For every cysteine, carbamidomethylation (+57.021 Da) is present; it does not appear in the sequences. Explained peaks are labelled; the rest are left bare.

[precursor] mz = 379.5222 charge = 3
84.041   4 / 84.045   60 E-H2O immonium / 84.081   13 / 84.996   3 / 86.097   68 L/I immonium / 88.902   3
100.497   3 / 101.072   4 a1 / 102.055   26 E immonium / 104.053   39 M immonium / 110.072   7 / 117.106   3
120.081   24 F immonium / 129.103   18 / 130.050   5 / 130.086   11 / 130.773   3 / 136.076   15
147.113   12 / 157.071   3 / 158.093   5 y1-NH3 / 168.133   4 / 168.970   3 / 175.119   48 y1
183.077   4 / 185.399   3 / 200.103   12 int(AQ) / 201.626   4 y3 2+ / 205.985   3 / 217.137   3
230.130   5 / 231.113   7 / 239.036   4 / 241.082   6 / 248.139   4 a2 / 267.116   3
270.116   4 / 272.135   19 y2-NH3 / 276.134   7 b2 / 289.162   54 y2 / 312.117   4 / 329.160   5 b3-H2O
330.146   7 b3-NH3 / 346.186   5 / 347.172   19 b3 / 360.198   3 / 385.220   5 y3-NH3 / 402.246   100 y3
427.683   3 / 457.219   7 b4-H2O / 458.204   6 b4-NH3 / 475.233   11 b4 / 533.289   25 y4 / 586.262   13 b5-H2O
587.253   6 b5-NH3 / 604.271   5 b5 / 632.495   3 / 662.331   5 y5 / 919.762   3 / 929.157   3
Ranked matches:
  QFAQEMLNR: 0.99
Share of listed intensity explained: 77%
Bond coverage: 7 of 8
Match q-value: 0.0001
Order taken from the database: Q1-F2

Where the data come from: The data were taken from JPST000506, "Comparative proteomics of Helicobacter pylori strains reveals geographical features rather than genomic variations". Digestion was done with trypsin.